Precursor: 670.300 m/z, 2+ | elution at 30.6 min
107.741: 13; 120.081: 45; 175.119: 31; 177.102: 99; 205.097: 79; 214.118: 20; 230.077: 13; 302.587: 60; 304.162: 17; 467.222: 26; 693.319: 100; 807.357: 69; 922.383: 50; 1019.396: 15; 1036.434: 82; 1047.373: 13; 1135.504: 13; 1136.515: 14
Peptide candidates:
#1 GFVNDNPEYER: firm, 99%
Monoisotopic mass: 1338.5840 Da | Bonds covered: 8 of 10 | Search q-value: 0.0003 | Protein: 60S acidic ribosomal protein P0 (ASPBRDRAFT_120598, A0A1L9UU18) | Residues: 65-75 | Organism: Aspergillus brasiliensis | Precursor neutral mass: 1338.585 Da
Peak identities:
- y1, 175.12
- y3, 467.22
- y5, 693.32
- y6, 807.36
- y7, 922.38
- y9, 1135.50
- b2, 205.10
- b3, 304.16
- b9, 1036.43
- b9-NH3, 1019.40
- a2, 177.10
- int(VN), 214.12
- int(ND), 230.08
- F immonium, 120.08
- y9+i, 1136.52

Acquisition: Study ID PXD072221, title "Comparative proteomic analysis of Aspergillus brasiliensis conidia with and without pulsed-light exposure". Source organism: Aspergillus brasiliensis CBS 101740. Experimental condition: strain: CBS 101740; material: conidia; treatment: untreated control; dose: 0 J/cm2. Protein cleavage by trypsin. The mass spectrometer used for acquisition was Q Exactive HF.